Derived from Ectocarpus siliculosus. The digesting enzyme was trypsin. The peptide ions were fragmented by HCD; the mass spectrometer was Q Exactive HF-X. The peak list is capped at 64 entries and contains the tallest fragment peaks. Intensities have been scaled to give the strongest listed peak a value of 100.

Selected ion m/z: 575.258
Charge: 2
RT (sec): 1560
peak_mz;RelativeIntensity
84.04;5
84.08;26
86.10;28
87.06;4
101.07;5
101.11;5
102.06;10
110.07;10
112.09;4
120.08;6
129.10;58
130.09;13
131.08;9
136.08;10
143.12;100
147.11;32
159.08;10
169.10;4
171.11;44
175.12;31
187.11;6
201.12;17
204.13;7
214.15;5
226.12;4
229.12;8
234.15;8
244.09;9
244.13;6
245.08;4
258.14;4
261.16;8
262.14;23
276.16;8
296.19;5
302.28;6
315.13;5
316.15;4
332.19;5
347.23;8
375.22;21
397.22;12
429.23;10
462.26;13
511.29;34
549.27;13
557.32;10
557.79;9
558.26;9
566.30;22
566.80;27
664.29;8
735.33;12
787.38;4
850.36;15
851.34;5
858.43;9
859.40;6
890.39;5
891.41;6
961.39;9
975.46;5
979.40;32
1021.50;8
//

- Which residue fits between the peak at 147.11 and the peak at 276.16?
  Peak-to-peak difference 129.05; matches glutamate (E), residue mass 129.04.

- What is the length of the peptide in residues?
  Residues: 10.

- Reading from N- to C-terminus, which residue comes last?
  Residue: lysine (K).

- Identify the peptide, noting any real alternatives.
  AVEDADC[Propionamide]VEK (strong, 90%)

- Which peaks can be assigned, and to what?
  - imm. E-H2O, 84.04
- imm. K-NH3, 84.08
- imm. K, 101.11
- imm. E, 102.06
- y1-H2O, 129.10
- y1-NH3, 130.09
- a2, 143.12
- y1, 147.11
- b2, 171.11
- y2-H2O, 258.14
- y2, 276.16
- y3, 375.22
- y4, 549.27
- y5, 664.29
- y6, 735.33
- y7, 850.36
- y8-H2O, 961.39
- y8, 979.40